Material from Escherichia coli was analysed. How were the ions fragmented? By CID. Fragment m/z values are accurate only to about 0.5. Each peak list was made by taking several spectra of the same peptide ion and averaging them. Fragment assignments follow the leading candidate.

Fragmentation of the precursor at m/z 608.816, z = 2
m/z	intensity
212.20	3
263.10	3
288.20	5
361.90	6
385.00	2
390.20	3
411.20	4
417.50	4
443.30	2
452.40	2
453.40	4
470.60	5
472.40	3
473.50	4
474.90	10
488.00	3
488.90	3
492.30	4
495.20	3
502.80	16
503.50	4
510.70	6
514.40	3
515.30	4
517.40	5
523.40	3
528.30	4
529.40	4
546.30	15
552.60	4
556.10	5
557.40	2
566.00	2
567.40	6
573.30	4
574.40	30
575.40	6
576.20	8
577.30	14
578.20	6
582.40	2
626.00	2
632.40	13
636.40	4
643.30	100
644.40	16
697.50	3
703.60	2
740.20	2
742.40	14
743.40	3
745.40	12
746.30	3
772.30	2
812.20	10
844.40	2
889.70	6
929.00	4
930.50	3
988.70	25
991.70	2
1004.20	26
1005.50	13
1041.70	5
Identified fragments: 288.20 y2; 502.80 y8^2; 528.30 y4-H2O; 546.30 y4; 574.40 b5; 575.40 b5 13C; 643.30 y5; 644.40 y5 13C; 742.40 y6; 743.40 y6 13C; 1004.20 y8
Match: LVDM[Oxidation]VPEELR (prob. 0.99)
Monoisotopic mass: 1215.6169 Da; Bond coverage: 5 of 9; Taxon: Escherichia coli